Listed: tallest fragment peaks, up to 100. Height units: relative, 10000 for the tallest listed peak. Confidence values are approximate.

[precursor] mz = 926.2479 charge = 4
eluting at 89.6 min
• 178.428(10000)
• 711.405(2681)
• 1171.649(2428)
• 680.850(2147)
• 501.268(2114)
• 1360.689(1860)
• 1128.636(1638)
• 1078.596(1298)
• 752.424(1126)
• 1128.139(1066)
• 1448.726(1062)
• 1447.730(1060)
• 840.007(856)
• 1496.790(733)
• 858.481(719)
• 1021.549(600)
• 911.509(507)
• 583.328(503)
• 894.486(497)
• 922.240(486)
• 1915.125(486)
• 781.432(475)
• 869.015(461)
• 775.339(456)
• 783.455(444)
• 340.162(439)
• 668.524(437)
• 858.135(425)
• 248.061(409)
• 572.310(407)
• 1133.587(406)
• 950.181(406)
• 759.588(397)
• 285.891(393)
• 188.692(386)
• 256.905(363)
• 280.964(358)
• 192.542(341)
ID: FLRPSPNVKLEGLLLGYGSNVSPNQYFPLPAEGK
Match probability: 60%
Measured neutral mass: 3700.962 Da
Fragment annotation:
* 711.405 = y7
* 1171.649 = b22++
* 680.850 = y12++
* 501.268 = y5
* 1360.689 = y12
* 1128.636 = b21++ isotope
* 1078.596 = b20++
* 752.424 = b21+++
* 1128.139 = b21++
* 1448.726 = y13 isotope
* 1447.730 = y13
* 858.481 = y8
* 1021.549 = y9
* 911.509 = b8
* 583.328 = b5-H2O
* 894.486 = b25+++
* 781.432 = b22+++
* 340.162 = internal-PNQ

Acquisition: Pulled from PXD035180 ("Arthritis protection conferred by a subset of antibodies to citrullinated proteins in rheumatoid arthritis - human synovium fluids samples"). The sample was taken from Homo sapiens. Recorded for this sample: material: synovial fluid, immunoprecipitated; clinical group: rheumatoid arthritis. The protease used was trypsin. The instrument was Orbitrap Fusion Lumos, and the fragmentation method was HCD.